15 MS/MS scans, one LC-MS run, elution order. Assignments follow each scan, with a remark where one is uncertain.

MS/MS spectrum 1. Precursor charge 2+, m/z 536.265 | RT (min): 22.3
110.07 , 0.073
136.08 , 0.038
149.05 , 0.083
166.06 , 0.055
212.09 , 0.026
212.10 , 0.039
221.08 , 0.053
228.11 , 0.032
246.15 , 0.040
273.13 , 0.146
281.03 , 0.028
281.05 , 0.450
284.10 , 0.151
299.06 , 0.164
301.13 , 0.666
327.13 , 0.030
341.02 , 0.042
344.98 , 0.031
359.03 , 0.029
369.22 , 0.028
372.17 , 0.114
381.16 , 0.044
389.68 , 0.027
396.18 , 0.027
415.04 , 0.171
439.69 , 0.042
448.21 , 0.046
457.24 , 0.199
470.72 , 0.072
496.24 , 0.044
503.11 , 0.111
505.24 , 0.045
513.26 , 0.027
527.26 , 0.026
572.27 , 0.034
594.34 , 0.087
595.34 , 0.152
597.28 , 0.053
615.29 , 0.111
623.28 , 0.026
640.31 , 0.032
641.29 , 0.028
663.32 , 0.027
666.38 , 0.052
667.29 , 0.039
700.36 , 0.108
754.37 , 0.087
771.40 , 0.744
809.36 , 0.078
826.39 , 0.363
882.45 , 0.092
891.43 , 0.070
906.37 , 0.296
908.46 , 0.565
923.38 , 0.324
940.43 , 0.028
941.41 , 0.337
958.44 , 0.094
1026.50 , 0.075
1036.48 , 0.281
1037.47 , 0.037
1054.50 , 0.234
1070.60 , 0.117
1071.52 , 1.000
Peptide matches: {"YHAKDPNNL": "confident, 99%"}
Formula: C47H70N14O15
Explained intensity: 53%
Organism: Homo sapiens
Peak annotations: 246.15 [y2], 457.24 [y4], 572.27 [y5], 700.36 [y6], 771.40 [y7], 908.46 [y8], 301.13 [b2], 372.17 [b3], 615.29 [b5], 826.39 [b7], 940.43 [b8], 470.72 [b8²⁺], 754.37 [y7-NH3], 891.43 [y8-NH3], 597.28 [b5-H2O], 809.36 [b7-NH3], 273.13 [a2], 527.26 [parent-H2O²⁺], 1071.52 [parent], 212.10 [int. PN], 327.13 [int. DPN], 110.07 [immonium H], 136.08 [immonium Y]

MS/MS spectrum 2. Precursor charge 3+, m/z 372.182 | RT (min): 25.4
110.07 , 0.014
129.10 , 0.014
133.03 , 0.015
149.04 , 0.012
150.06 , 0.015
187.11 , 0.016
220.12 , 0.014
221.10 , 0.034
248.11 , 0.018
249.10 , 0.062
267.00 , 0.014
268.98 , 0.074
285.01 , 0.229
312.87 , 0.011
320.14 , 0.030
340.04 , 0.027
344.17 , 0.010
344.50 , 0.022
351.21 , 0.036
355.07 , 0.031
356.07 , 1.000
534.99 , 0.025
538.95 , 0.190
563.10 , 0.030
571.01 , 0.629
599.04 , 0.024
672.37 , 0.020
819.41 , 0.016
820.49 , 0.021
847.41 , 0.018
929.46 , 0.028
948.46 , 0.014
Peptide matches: {"QHALERETM": "possible, 60%"}
Peak annotations: 150.06 [y1], 248.11 [b2-H2O], 249.10 [b2-NH3], 320.14 [b3-NH3], 847.41 [b7-NH3], 948.46 [b8-NH3], 110.07 [immonium H]

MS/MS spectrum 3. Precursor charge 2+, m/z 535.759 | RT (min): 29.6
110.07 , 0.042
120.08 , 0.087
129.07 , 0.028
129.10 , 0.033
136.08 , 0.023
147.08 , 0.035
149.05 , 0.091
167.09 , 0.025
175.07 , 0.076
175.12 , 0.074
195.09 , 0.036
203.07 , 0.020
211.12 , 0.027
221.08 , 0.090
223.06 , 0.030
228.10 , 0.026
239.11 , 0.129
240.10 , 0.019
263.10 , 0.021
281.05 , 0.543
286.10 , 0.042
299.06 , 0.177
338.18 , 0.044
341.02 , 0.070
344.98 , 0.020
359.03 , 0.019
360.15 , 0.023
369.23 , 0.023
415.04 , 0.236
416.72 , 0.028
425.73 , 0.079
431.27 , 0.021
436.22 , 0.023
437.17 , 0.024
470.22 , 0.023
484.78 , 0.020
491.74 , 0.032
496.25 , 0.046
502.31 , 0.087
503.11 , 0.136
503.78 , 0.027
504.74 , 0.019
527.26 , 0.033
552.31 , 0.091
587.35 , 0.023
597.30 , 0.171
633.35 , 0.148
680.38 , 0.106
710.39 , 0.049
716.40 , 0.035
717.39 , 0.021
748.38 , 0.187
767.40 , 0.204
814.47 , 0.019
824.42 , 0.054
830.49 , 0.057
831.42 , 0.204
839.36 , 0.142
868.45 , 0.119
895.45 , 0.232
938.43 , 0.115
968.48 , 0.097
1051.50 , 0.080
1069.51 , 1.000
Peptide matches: {"DSTSQTIYR": "probable, 90%"}
Formula: C44H71N13O18
Explained intensity: 15%
Organism: Homo sapiens
Peak annotations: 175.12 [y1], 338.18 [y2], 552.31 [y4], 680.38 [y5], 767.40 [y6], 868.45 [y7], 203.07 [b2], 425.73 [y7-H2O²⁺], 286.10 [b3-H2O], 175.07 [a2], 136.08 [immonium Y]
Probable co-eluting peptide: SSFDMAQKR [z=2] - 431.27 [y3], 437.17 [b4], 502.31 [y4], 633.35 [y5], 748.38 [y6], 895.45 [y7]

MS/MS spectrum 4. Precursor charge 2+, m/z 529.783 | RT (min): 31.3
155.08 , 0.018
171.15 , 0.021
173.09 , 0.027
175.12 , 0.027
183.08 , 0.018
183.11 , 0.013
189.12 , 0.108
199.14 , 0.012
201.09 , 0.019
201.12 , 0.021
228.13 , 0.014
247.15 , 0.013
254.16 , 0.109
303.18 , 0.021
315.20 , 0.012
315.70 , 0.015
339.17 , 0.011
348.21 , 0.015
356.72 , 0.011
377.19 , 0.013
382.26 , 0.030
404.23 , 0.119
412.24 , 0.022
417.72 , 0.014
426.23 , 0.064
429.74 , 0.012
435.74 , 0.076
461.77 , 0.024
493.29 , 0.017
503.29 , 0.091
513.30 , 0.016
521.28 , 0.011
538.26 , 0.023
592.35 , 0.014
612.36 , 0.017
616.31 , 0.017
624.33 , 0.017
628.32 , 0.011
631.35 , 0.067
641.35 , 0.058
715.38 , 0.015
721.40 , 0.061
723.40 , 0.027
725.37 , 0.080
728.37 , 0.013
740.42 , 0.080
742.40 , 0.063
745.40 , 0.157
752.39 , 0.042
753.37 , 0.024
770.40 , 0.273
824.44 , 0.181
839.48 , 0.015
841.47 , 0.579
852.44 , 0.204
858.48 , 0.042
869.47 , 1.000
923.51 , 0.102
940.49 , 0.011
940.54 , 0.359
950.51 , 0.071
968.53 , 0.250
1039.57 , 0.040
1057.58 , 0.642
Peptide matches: {"EALNQVTQR": "probable, 90%"}
Formula: C43H75N15O16
Explained intensity: 11%
Organism: Homo sapiens
Peak annotations: 175.12 [y1], 303.18 [y2], 404.23 [y3], 503.29 [y4], 631.35 [y5], 745.40 [y6], 858.48 [y7], 429.74 [y7²⁺], 201.09 [b2], 728.37 [y6-NH3], 183.08 [b2-H2O], 538.26 [b5-H2O], 173.09 [a2]
Probable co-eluting peptide: RPKMQEVVA [z=2] - 189.12 [y2], 254.16 [b2], 382.26 [b3], 513.30 [b4], 641.35 [b5], 770.40 [b6], 869.47 [b7], 968.53 [b8]

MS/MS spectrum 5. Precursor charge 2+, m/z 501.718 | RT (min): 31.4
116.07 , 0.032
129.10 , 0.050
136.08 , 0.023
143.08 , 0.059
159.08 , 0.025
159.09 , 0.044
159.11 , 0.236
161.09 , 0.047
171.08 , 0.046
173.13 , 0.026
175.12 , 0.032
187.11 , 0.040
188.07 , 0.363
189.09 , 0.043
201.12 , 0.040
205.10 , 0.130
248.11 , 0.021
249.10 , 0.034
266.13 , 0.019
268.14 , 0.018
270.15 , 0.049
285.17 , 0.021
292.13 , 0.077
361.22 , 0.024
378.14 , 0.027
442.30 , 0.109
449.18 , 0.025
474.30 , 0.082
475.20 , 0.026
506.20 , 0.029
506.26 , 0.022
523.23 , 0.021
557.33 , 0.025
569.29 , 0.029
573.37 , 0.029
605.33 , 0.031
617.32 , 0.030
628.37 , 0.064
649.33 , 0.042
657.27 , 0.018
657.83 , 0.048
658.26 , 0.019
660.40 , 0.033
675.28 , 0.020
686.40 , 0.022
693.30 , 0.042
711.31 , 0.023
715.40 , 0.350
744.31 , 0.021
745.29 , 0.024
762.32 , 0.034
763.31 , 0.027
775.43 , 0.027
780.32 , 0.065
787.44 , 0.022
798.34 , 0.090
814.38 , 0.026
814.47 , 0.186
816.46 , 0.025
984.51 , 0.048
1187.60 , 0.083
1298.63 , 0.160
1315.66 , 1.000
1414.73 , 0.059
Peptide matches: {"QHEAGSTSW": "probable, 90%"}
Formula: C42H59N13O16
Explained intensity: 13%
Organism: Homo sapiens
Peak annotations: 205.10 [y1], 292.13 [y2], 266.13 [b2], 523.23 [b5], 711.31 [b7], 798.34 [b8], 248.11 [b2-H2O], 249.10 [b2-NH3], 378.14 [b3-NH3], 449.18 [b4-NH3], 506.20 [b5-NH3], 693.30 [b7-H2O], 159.09 [immonium W]

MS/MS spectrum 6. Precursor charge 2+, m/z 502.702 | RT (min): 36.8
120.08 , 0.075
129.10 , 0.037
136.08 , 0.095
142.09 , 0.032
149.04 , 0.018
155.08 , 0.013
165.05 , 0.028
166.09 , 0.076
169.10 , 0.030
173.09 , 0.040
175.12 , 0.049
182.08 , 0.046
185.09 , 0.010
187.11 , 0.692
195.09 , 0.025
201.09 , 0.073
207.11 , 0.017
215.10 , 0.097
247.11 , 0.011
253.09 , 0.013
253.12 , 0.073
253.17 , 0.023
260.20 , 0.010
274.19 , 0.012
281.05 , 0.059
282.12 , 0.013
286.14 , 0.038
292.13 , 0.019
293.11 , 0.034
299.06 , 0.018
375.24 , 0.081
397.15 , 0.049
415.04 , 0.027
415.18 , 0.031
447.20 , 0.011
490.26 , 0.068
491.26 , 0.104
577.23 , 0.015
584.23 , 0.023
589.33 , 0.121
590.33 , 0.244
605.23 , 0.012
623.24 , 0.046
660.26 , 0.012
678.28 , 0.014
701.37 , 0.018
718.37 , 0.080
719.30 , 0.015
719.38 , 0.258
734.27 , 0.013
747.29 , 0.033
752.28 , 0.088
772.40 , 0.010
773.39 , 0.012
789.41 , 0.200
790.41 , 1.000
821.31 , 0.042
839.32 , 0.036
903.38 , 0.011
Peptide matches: {"GHSDPEESF": "probable, 90%"}
Formula: C42H57N11O18
Explained intensity: 12%
Organism: Homo sapiens
Peak annotations: 166.09 [y1], 253.12 [y2], 195.09 [b2], 282.12 [b3], 397.15 [b4], 623.24 [b6], 752.28 [b7], 839.32 [b8], 605.23 [b6-H2O], 734.27 [b7-H2O], 821.31 [b8-H2O], 120.08 [immonium F]

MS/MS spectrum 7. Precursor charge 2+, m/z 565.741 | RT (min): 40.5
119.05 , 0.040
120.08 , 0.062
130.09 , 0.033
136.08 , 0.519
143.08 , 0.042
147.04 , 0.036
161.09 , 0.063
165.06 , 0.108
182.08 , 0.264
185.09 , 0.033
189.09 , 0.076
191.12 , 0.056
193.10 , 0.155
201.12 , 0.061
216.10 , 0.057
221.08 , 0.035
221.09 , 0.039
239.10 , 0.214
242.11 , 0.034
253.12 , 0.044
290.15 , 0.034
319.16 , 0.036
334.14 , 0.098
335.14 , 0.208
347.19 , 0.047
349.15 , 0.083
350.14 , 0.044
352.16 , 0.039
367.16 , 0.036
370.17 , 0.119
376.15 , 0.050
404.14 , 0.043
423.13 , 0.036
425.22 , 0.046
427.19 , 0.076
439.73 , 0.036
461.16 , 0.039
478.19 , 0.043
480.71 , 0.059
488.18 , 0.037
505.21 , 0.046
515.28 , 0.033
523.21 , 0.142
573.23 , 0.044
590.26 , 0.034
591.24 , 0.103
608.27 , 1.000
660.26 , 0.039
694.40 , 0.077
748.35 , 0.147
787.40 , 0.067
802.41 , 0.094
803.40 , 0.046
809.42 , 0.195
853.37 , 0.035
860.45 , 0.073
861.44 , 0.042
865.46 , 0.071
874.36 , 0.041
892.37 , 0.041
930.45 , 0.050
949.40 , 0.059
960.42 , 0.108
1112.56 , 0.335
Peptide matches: {"STYGNPGSQGY": "confident, 99%"}
Formula: C48H67N13O19
Explained intensity: 56%
Organism: Homo sapiens
Peak annotations: 182.08 [y1], 239.10 [y2], 367.16 [y3], 608.27 [y6], 189.09 [b2], 523.21 [b5], 892.37 [b9], 949.40 [b10], 221.09 [y2-H2O], 349.15 [y3-H2O], 350.14 [y3-NH3], 590.26 [y6-H2O], 591.24 [y6-NH3], 334.14 [b3-H2O], 505.21 [b5-H2O], 660.26 [b7-NH3], 161.09 [a2], 216.10 [int. SQ], 242.11 [int. PGS], 335.14 [int. YGN], 370.17 [int. PGSQ], 427.19 [int. PGSQG], 136.08 [immonium Y]

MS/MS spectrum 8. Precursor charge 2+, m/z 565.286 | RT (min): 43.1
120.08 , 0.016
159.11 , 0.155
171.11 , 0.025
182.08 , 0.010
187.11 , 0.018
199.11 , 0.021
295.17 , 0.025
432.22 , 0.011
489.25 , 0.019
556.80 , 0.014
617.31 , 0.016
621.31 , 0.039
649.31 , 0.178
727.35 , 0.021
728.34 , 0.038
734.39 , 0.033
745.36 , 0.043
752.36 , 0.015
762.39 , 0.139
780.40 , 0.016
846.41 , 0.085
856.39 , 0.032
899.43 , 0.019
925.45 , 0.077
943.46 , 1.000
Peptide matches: {"SVPTQQGHLY": "confident, 99%"}
Formula: C50H76N14O16
Explained intensity: 83%
Organism: Homo sapiens
Peak annotations: 182.08 [y1], 295.17 [y2], 432.22 [y3], 489.25 [y4], 617.31 [y5], 745.36 [y6], 846.41 [y7], 943.46 [y8], 187.11 [b2], 728.34 [y6-NH3], 925.45 [y8-H2O], 159.11 [a2], 171.11 [int. PT-CO], 199.11 [int. PT], 649.31 [int. PTQQGH]

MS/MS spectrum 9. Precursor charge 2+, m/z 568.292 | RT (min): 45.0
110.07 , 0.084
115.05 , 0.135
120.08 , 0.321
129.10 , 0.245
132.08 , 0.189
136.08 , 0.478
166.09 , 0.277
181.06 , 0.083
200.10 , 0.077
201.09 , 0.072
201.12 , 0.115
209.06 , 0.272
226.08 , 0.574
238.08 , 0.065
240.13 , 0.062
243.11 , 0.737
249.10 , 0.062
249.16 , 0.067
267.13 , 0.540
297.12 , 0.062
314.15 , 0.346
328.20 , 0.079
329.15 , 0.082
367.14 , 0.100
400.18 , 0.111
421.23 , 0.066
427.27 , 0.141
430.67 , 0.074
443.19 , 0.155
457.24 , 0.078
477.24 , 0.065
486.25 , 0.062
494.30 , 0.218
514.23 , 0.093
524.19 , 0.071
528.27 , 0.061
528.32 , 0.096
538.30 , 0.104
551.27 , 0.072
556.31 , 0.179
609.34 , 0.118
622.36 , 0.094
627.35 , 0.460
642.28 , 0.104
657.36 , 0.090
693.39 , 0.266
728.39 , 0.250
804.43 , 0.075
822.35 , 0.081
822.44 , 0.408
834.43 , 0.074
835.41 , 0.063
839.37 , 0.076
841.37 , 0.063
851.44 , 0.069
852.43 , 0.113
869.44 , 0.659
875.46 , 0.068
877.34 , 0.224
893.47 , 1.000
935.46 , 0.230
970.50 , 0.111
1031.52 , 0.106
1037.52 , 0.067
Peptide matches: {"NQAEAQKVTF": "confident, 99%"}
Formula: C49H78N14O17
Explained intensity: 61%
Organism: Homo sapiens
Peak annotations: 166.09 [y1], 267.13 [y2], 494.30 [y4], 622.36 [y5], 693.39 [y6], 822.44 [y7], 893.47 [y8], 243.11 [b2], 314.15 [b3], 443.19 [b4], 514.23 [b5], 642.28 [b6], 869.44 [b8], 970.50 [b9], 804.43 [y7-H2O], 875.46 [y8-H2O], 226.08 [b2-NH3], 297.12 [b3-NH3], 851.44 [b8-H2O], 852.43 [b8-NH3], 477.24 [b9-NH3²⁺], 200.10 [int. QA], 201.09 [int. AE], 201.12 [int. VT], 328.20 [int. AQK], 329.15 [int. QAE], 400.18 [int. QAEA], 427.27 [int. AQKV], 457.24 [int. EAQK], 120.08 [immonium F]

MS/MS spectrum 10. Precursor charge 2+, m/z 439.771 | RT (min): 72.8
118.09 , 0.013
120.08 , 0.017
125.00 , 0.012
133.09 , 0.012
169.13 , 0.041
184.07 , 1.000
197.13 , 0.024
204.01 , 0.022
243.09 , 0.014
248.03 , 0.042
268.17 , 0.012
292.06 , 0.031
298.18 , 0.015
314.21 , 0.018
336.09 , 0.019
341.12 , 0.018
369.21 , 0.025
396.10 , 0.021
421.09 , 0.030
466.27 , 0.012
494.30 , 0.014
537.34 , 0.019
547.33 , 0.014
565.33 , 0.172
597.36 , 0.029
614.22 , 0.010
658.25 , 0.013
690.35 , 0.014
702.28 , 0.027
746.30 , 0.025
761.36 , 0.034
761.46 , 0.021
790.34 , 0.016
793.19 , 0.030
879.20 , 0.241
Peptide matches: {"APVTPVPVV": "probable, 90%"}
Formula: C42H71N9O11
Explained intensity: 15%
Organism: Homo sapiens
Peak annotations: 118.09 [y1], 314.21 [y3], 268.17 [b3], 369.21 [b4], 466.27 [b5], 565.33 [b6], 761.46 [b8], 547.33 [b6-H2O], 537.34 [a6]

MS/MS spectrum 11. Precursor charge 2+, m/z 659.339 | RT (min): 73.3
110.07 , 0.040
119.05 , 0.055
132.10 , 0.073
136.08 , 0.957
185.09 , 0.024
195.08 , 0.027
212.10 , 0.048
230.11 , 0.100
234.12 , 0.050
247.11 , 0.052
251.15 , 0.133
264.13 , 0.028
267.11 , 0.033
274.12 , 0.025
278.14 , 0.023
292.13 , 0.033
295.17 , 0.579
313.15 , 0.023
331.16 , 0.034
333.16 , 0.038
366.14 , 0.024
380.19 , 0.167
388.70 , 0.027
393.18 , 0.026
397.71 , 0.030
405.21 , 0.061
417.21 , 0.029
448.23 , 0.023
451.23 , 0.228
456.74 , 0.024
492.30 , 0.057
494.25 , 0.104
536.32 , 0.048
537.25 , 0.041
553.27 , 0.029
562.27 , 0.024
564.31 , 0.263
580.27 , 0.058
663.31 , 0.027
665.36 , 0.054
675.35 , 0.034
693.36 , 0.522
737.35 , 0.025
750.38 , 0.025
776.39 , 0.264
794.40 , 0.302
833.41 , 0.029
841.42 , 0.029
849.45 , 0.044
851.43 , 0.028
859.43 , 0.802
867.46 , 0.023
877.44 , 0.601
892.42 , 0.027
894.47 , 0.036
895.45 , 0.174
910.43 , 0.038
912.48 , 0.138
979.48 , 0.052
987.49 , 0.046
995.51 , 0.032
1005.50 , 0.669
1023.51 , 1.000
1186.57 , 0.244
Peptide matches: {"IHEALETTQYL": "confident, 99%"}
Formula: C59H92N14O20
Explained intensity: 77%
Organism: Homo sapiens
Peak annotations: 132.10 [y1], 295.17 [y2], 867.46 [y7], 251.15 [b2], 380.19 [b3], 451.23 [b4], 564.31 [b5], 693.36 [b6], 794.40 [b7], 397.71 [b7²⁺], 895.45 [b8], 448.23 [b8²⁺], 1023.51 [b9], 1186.57 [b10], 405.21 [y3-H2O], 675.35 [b6-H2O], 776.39 [b7-H2O], 388.70 [b7-H2O²⁺], 877.44 [b8-H2O], 1005.50 [b9-H2O], 536.32 [a5], 665.36 [a6], 995.51 [a9], 212.10 [int. TQ-H2O], 230.11 [int. TQ], 264.13 [int. QY-CO], 267.11 [int. HE], 292.13 [int. QY], 313.15 [int. TTQ-H2O], 331.16 [int. TTQ], 393.18 [int. TQY], 110.07 [immonium H], 136.08 [immonium Y]

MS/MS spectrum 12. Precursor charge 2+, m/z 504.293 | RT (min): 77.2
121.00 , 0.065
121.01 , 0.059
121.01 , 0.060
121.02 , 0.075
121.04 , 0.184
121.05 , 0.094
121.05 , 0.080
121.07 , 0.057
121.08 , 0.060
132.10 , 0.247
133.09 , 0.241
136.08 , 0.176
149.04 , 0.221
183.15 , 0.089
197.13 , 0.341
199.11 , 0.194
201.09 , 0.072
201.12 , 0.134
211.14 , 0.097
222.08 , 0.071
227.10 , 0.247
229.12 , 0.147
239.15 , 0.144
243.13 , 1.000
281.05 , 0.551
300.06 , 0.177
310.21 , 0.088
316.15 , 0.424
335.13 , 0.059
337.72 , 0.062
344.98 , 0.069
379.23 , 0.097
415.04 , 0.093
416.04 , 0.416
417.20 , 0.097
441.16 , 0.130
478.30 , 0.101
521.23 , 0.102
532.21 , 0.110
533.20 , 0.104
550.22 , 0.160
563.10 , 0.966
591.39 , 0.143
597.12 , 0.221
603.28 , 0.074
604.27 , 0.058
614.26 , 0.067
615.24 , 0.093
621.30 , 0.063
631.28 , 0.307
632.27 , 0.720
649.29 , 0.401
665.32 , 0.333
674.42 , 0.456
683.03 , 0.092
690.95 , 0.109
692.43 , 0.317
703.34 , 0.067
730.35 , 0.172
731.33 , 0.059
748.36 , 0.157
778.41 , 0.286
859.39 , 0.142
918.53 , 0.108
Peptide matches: {"LPAPLVTPEA": "confident, 99%"}
Formula: C47H78N10O14
Explained intensity: 15%
Organism: Homo sapiens
Peak annotations: 316.15 [y3], 417.20 [y4], 211.14 [b2], 379.23 [b4], 591.39 [b6], 692.43 [b7], 918.53 [b9], 201.09 [y2-H2O], 674.42 [b7-H2O], 183.15 [a2]

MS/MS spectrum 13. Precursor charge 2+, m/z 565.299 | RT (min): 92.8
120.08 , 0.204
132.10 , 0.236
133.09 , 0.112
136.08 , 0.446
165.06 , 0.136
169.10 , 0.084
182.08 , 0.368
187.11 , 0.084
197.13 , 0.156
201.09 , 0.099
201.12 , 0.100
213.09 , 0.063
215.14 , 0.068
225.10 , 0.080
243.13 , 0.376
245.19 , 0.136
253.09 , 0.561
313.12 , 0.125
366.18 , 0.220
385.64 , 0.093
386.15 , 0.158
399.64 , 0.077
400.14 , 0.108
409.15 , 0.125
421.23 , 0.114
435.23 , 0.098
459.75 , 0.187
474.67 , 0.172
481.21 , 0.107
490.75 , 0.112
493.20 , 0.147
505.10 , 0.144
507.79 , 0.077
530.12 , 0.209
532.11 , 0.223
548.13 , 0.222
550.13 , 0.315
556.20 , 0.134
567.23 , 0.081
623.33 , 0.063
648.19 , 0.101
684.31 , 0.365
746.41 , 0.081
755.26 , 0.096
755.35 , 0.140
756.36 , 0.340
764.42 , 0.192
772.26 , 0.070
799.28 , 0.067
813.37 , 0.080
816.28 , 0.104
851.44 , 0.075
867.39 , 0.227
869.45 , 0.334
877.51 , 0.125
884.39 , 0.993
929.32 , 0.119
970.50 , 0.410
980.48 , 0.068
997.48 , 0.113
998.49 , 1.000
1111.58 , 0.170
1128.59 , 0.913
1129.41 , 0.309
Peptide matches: {"DHIKFDLEI": "confident, 99%"}
Formula: C52H80N12O16
Explained intensity: 35%
Organism: Homo sapiens
Peak annotations: 132.10 [y1], 764.42 [y6], 877.51 [y7], 507.79 [y8²⁺], 253.09 [b2], 366.18 [b3], 756.36 [b6], 869.45 [b7], 435.23 [b7²⁺], 998.49 [b8], 243.13 [y2-H2O], 746.41 [y6-H2O], 623.33 [b5-H2O], 851.44 [b7-H2O], 980.48 [b8-H2O], 490.75 [b8-H2O²⁺], 225.10 [a2], 970.50 [a8], 120.08 [immonium F]

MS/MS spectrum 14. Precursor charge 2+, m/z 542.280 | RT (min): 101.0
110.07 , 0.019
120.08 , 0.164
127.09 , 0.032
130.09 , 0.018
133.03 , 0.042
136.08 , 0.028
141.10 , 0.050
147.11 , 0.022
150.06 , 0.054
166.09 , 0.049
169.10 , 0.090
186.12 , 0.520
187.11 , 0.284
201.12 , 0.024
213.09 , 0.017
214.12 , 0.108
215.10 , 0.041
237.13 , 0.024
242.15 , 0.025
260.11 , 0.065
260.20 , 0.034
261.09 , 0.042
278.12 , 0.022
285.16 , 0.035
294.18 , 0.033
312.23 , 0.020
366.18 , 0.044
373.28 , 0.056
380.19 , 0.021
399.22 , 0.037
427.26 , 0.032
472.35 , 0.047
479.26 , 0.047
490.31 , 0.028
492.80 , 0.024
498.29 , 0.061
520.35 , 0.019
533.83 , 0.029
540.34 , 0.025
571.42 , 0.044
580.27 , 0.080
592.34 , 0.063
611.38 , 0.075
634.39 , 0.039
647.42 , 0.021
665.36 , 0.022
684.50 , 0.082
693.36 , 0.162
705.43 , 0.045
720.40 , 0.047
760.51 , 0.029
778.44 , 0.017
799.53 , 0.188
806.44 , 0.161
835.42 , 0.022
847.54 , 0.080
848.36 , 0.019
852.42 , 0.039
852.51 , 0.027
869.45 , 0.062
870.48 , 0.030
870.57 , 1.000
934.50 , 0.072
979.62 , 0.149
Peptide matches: {"DVVEHLLQM": "confident, 99%"}
Formula: C47H78N12O15S
Explained intensity: 25%
Organism: Homo sapiens
Peak annotations: 150.06 [y1], 278.12 [y2], 869.45 [y7], 215.10 [b2], 580.27 [b5], 693.36 [b6], 806.44 [b7], 934.50 [b8], 260.11 [y2-H2O], 261.09 [y2-NH3], 852.42 [y7-NH3], 187.11 [a2], 665.36 [a6], 366.18 [int. VEH], 380.19 [int. EHL], 479.26 [int. VEHL], 110.07 [immonium H]
Probable co-eluting peptide: NVADLVVILK [z=2] - 147.11 [y1], 214.12 [b2], 260.20 [y2], 285.16 [b3], 373.28 [y3], 472.35 [y4], 571.42 [y5], 684.50 [y6], 799.53 [y7], 870.57 [y8]

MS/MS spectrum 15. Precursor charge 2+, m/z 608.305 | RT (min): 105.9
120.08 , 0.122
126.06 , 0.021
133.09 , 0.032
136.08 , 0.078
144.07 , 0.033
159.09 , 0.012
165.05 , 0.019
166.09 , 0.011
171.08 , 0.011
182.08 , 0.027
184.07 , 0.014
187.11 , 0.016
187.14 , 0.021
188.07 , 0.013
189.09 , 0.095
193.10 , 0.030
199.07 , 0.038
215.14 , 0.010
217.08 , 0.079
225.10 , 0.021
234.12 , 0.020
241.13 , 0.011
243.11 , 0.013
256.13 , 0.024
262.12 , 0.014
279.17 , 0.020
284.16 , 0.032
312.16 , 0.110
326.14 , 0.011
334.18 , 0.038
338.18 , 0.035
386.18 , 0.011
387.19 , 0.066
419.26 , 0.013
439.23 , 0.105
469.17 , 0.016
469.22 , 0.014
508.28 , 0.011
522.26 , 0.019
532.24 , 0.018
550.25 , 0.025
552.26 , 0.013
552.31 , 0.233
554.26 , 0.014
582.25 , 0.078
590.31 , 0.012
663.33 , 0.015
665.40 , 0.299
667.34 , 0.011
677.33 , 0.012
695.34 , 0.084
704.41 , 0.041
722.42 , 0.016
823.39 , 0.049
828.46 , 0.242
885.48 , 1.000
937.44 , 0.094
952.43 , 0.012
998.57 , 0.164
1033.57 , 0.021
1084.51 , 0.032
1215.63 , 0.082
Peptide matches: {"SHEDLIQNFL": "probable, 90%"}
Formula: C54H82N14O18
Explained intensity: 15%
Organism: Homo sapiens
Peak annotations: 279.17 [y2], 225.10 [b2], 469.17 [b4], 582.25 [b5], 695.34 [b6], 823.39 [b7], 937.44 [b8], 469.22 [b8²⁺], 1084.51 [b9], 677.33 [b6-H2O], 554.26 [a5], 667.34 [a6], 120.08 [immonium F]
Probable co-eluting peptide: DTIGYLLTRY [z=2] - 182.08 [y1], 217.08 [b2], 338.18 [y2], 387.19 [b4], 439.23 [y3], 550.25 [b5], 552.31 [y4], 663.33 [b6], 665.40 [y5], 828.46 [y6], 885.48 [y7], 998.57 [y8], 1033.57 [b9]

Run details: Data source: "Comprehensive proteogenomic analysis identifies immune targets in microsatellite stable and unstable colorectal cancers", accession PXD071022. The sample under study is from Homo sapiens. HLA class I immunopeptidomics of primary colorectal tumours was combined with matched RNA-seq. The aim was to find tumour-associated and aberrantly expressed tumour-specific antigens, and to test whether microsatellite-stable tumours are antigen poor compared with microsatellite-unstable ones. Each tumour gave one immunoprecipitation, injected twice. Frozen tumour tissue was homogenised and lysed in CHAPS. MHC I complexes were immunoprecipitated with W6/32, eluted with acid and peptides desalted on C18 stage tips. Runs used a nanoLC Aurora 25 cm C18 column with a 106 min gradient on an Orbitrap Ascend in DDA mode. Protease digestion: not performed. Instrument for these spectra: Orbitrap Ascend.